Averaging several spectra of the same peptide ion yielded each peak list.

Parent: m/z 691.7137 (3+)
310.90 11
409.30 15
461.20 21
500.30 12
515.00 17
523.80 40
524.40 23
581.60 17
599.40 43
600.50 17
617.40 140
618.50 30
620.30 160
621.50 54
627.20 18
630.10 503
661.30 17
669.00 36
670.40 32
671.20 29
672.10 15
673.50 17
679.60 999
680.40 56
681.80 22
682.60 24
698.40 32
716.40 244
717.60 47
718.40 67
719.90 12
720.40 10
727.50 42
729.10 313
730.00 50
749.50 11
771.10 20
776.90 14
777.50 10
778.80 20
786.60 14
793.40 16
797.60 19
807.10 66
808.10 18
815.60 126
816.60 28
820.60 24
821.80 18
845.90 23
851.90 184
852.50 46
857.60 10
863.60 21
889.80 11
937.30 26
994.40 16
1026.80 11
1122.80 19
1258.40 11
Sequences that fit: {"SFLIGVVVPDPESLPSFAAK": "99%"}
Modifications: none | Elemental formula: C98H153N21O28 | Theoretical neutral mass: 2072.1194 Da | Intensity explained: 75% | Residues whose order the peaks leave open: S1-L3, G5-V6, P9-D10, P11-E12, S13-L14, P15-K20
Marked peaks: 461.20 is b4 | 523.80 is y10(2+) | 599.40 is b6-18 | 600.50 is b6-18 M+1 | 617.40 is b6 | 620.30 is y6 | 630.10 is y12(2+) | 670.40 is y13-18(2+) | 679.60 is y13(2+) | 698.40 is b7-18 | 716.40 is b7 | 717.60 is b7 M+1 | 718.40 is b14-18(2+) | 727.50 is b14(2+) | 729.10 is y14(2+) | 807.10 is y16(2+) | 815.60 is b8 | 816.60 is b8 M+1 | 820.60 is y8 | 863.60 is y17(2+)

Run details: The sample comes from Rattus norvegicus. The peptide ions were fragmented by CID. Fragment m/z values are accurate only to about 0.5.